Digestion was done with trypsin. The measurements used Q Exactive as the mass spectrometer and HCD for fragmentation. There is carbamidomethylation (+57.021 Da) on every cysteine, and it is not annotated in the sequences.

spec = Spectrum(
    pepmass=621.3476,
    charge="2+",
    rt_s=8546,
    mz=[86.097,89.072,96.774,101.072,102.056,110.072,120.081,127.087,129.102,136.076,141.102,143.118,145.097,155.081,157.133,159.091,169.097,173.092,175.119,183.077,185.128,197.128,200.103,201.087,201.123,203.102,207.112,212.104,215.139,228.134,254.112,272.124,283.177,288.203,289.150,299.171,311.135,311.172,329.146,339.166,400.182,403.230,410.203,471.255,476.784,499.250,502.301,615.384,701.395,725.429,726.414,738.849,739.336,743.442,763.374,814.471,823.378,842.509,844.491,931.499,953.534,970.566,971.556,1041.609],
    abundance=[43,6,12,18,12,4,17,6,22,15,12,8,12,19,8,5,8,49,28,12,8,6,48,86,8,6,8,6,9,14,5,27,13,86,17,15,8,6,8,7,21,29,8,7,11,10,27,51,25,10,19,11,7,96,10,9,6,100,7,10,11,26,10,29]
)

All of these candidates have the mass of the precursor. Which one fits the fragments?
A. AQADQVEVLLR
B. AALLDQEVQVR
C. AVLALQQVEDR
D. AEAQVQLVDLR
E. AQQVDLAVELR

D.

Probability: 0.99
Assignments: imm(L/I) = 86.097, imm(Q) = 101.072, imm(E) = 102.056, a2 = 173.092, y1 = 175.119, b2-H2O = 183.077, internal-AQ = 200.103, b2 = 201.087, internal-QV = 228.134, b3-H2O = 254.112, b3 = 272.124, y2 = 288.203, internal-AQV = 299.171, internal-EAQ-H2O = 311.135, internal-EAQ = 329.146, b4 = 400.182, y3 = 403.230, a5 = 471.255, y8-H2O++ = 476.784, b5 = 499.250, y4 = 502.301, y5 = 615.384, y6-H2O = 725.429, y6-NH3 = 726.414, y6 = 743.442, y7 = 842.509, y8-NH3 = 953.534, y8 = 970.566, y9 = 1041.609